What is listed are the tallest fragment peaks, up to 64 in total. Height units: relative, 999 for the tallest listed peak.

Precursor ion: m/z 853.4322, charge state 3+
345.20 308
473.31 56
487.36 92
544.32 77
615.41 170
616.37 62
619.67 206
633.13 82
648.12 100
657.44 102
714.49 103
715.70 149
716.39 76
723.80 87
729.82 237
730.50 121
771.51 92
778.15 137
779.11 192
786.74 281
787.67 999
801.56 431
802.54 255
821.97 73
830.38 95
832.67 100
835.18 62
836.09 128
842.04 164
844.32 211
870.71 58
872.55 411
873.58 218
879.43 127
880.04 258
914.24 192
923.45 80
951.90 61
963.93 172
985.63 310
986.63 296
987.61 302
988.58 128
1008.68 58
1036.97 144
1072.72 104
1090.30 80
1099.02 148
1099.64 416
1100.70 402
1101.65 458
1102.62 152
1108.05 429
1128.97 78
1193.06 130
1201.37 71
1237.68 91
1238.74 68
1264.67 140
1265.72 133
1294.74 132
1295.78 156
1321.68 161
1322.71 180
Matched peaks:
* 787.67 = b12++
* 1101.65 = b8
* 801.56 = y7
* 872.55 = y8 or b6
* 985.63 = y9
* 345.20 = b1
* 987.61 = b7
* 786.74 = y14++
* 802.54 = y7 13C
* 729.82 = b11++ or y13++
* 844.32 = y15++ or b13++
* 619.67 = y11++
* 914.24 = b15-H2O++
* 615.41 = y5
* 1321.68 = b10
* 1102.62 = b8 13C
* 1264.67 = b9
* 1265.72 = b9 13C
* 1294.74 = y12
* 988.58 = b7 13C
* 879.43 = b14++
* 714.49 = y6
* 657.44 = b4
* 648.12 = y12++
* 487.36 = y4
* 771.51 = b5
* 1237.68 = y11
* 1128.97 = b19++
* 544.32 = b3
* 1238.74 = y11 13C
* 616.37 = y5 13C
* 951.90 = y17++
* 870.71 = b14-H2O++
* 473.31 = b2
Best match: (tmt)-N(deam)QALNTDNYGHDLASVQALQR 95%
Chemical formula: C105[13C]4H173N32[15N]O38; Mass error: +0.9 ppm; Intensity explained: 59%; Protein: Spectrin alpha chain, non-erythrocytic 1 (SPTAN1, Q13813)

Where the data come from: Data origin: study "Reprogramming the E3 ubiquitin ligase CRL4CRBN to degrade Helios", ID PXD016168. Organism: Homo sapiens. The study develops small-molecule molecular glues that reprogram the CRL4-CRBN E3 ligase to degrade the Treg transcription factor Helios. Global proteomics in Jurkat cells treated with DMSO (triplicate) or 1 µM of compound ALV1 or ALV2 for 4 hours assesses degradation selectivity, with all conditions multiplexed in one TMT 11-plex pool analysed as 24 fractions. Conditions of this sample: run type: fraction series; strain: Jurkat; material: cells; health: T-cell acute lymphoblastic leukemia cell line; time: 4 hours; tmt channels: vehicle (DMSO) x3, ALV1 1 µM, ALV2 1 µM; fraction: 14. The protease used was trypsin. Note that the data were acquired on Orbitrap Fusion Lumos with CID fragmentation. Fragment masses are of low resolution, good to about 0.5 m/z.